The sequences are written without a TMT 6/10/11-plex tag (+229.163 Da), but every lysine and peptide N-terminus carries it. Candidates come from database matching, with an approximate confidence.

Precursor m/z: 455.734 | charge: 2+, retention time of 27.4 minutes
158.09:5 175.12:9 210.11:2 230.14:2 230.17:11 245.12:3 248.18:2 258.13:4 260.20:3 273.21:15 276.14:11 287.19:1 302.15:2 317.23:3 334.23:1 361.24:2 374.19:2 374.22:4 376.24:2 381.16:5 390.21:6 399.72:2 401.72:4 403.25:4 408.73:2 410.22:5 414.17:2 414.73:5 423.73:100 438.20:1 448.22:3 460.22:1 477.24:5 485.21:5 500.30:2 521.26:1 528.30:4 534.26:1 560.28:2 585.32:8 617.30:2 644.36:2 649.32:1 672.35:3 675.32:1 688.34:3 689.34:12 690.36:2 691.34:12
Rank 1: GM(+15.99)SAGSR
How sure: 0.90
Runners-up: none found
Calculated monoisotopic mass: 909.4541 Da; Bonds covered: 5 of 6; Order not fixed by the main ion series: A4-G5
Interpreted peaks:
158.09 5 y1-17
175.12 9 y1
210.11 2 ?
230.14 2 ?
230.17 11 cleaved tag
245.12 3 y2-17
248.18 2 ?
258.13 4 ?
260.20 3 ?
273.21 15 ?
276.14 11 ?
287.19 1 b1
302.15 2 y3-17
317.23 3 ?
334.23 1 ?
361.24 2 ?
374.19 2 ?
374.22 4 ?
376.24 2 ?
381.16 5 ?
390.21 6 y4
399.72 2 ?
401.72 4 ?
403.25 4 ?
408.73 2 ?
410.22 5 ?
414.17 2 ?
414.73 5 ?
423.73 100 precursor-64(2+)
438.20 1 ?
448.22 3 ?
460.22 1 y5-17
477.24 5 y5
485.21 5 ?
500.30 2 ?
521.26 1 b3
528.30 4 b4-64
534.26 1 ?
560.28 2 y6-64
585.32 8 b5-64
617.30 2 ?
644.36 2 ?
649.32 1 b5
672.35 3 b6-64
675.32 1 ?
688.34 3 ?
689.34 12 ?
690.36 2 ?
691.34 12 ?

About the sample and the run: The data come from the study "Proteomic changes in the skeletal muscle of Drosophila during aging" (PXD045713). Species sampled: Drosophila melanogaster. Sample conditions: run type: fraction series; strain: w1118; material: thorax (skeletal muscle), male; mixed conditions: age 1 week and 8 weeks; fraction: 13. Cleavage enzyme: trypsin. Fragmentation was carried out by HCD, with Orbitrap Fusion as the instrument.